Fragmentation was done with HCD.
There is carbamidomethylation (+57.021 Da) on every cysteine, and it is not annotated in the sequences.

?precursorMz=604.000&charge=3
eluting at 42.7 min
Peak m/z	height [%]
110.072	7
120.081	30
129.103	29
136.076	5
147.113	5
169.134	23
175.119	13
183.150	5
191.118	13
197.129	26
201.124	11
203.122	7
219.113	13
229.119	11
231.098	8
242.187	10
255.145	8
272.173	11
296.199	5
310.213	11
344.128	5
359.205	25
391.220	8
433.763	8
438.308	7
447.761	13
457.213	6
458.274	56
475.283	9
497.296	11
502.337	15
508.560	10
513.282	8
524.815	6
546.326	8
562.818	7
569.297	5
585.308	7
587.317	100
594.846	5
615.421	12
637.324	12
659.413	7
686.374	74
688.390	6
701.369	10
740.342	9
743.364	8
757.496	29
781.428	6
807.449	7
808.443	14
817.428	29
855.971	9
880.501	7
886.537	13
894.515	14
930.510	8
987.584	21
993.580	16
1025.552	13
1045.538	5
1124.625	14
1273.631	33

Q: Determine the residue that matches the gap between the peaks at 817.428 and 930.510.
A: The gap amounts to 113.082; the matching residue is leucine or isoleucine (L/I) at residue mass 113.084.

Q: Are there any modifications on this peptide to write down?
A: Nope.

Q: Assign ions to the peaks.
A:
175.119 → y1 +R
272.173 → y2 +P
359.205 → y3 +S
458.274 → y4 +V
587.317 → y5 +E
817.428 → y7 +MV
930.510 → y8 +L
1045.538 → y9 +D
1273.631 → y11 +PM
637.324 → y11++
701.369 → y12++ +K
807.449 → y14++ +VL
855.971 → y15++ +P
197.129 → b2 +VP
296.199 → b3 +V
880.501 → b8
993.580 → b9 +L
497.296 → b9++
1124.625 → b10 +M
562.818 → b10++
255.145 → y2-NH3
169.134 → a2
201.124 → internal DL-CO
229.119 → internal DL
242.187 → internal LK
310.213 → internal PVL
344.128 → internal PMD
438.308 → internal PVLK
457.213 → internal PMDL

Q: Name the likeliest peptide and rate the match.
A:
#1 VPVLKPMDLMVEVSPR (confidence 90%)

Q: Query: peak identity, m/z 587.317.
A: Peak m/z 587.317 -> y5: the last 5 residues (EVSPR), charge 1+.